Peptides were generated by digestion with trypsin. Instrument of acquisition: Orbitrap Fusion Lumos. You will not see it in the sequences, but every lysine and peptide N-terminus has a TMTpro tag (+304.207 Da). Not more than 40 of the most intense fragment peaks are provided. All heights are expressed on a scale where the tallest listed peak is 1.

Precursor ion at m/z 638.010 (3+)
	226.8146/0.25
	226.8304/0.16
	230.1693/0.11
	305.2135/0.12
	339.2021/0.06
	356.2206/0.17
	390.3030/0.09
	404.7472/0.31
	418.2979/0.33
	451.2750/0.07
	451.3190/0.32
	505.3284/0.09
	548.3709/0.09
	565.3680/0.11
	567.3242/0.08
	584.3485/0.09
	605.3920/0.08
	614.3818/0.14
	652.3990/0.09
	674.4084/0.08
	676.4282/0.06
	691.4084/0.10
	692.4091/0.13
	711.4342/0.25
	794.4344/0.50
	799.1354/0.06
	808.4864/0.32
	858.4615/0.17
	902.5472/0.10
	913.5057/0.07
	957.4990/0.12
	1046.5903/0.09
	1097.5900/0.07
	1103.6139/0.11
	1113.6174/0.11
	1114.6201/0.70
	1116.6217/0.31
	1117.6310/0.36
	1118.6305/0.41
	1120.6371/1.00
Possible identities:
* LFNDYM[Oxidation]PPYK | 99%
Modified residues: oxidation on M6
Theoretical neutral mass: 1911.0098 Da
Matched intensity: 35%
Bonds covered: 8 of 9
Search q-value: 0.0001
Observed mass: 1911.008 Da
Order not fixed by the main ion series: N3-D4
Peak assignments:
	226.8146/0.25 (n/a)
	226.8304/0.16 (n/a)
	230.1693/0.11 (n/a)
	305.2135/0.12 (intact tag)
	339.2021/0.06 (n/a)
	356.2206/0.17 (y3^2+)
	390.3030/0.09 (a1)
	404.7472/0.31 (y4^2+)
	418.2979/0.33 (b1)
	451.2750/0.07 (n/a)
	451.3190/0.32 (y1)
	505.3284/0.09 (n/a)
	548.3709/0.09 (n/a)
	565.3680/0.11 (b2)
	567.3242/0.08 (n/a)
	584.3485/0.09 (n/a)
	605.3920/0.08 (n/a)
	614.3818/0.14 (y2)
	652.3990/0.09 (n/a)
	674.4084/0.08 (n/a)
	676.4282/0.06 (n/a)
	691.4084/0.10 (n/a)
	692.4091/0.13 (n/a)
	711.4342/0.25 (y3)
	794.4344/0.50 (b4)
	799.1354/0.06 (n/a)
	808.4864/0.32 (y4)
	858.4615/0.17 (n/a)
	902.5472/0.10 (n/a)
	913.5057/0.07 (n/a)
	957.4990/0.12 (b5)
	1046.5903/0.09 (n/a)
	1097.5900/0.07 (n/a)
	1103.6139/0.11 (n/a)
	1113.6174/0.11 (n/a)
	1114.6201/0.70 (n/a)
	1116.6217/0.31 (n/a)
	1117.6310/0.36 (n/a)
	1118.6305/0.41 (n/a)
	1120.6371/1.00 (n/a)